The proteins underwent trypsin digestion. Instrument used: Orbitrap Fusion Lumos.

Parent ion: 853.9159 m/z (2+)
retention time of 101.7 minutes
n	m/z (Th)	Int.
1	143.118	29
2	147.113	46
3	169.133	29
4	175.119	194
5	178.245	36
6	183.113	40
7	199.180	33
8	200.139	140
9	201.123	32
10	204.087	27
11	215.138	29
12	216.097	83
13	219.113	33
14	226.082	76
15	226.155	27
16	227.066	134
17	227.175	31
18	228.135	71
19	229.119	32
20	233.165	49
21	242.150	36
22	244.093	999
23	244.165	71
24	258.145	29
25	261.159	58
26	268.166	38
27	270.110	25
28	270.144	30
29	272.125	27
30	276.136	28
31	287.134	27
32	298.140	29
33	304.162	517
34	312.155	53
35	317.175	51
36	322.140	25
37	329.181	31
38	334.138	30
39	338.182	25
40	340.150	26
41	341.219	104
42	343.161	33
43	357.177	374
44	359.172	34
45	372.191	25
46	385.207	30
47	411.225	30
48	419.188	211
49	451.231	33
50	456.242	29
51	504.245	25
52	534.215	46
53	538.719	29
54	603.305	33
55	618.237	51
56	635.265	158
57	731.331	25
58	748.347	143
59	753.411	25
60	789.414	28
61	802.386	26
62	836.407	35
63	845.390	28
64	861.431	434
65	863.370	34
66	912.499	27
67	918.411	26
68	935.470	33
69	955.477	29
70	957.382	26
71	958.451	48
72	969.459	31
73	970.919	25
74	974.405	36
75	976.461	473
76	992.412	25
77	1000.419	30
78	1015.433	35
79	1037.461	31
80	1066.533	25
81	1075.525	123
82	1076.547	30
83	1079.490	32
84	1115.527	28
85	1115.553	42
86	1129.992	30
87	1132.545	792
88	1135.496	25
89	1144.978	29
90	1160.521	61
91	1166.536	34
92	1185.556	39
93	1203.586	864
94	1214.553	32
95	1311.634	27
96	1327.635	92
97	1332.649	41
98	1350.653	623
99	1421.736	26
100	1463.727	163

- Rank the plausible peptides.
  {"DQLFAGVDLITDDER": 0.99}

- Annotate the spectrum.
    244.093 b2
  1203.586 y11
  1132.545 y10
  1350.653 y12
  304.162 y2
  976.461 y8
  861.431 y7
  357.177 b3
  419.188 y3
  175.119 y1
  1463.727 y13
  635.265 y5
  748.347 y6
  227.066 b2-17
  1075.525 y9
  216.097 a2
  226.082 b2-18
  228.135 internal-AGV
  261.159 internal-LF
  618.237 y5-17
  233.165 internal-LF-28
  958.451 y8-18
  534.215 y4
  1332.649 y12-18
  242.150 internal-QL
  219.113 internal-FA
  343.161 internal-AGVD
  199.180 internal-LI-28
  201.123 internal-DL-28
  229.119 internal-DL
  227.175 internal-LI
  329.181 a3
  385.207 internal-GVDL
  215.138 internal-IT
  276.136 internal-FAG
  1115.527 y10-17
  287.134 y2-17
  272.125 internal-GVD
  340.150 b3-17
  504.245 b4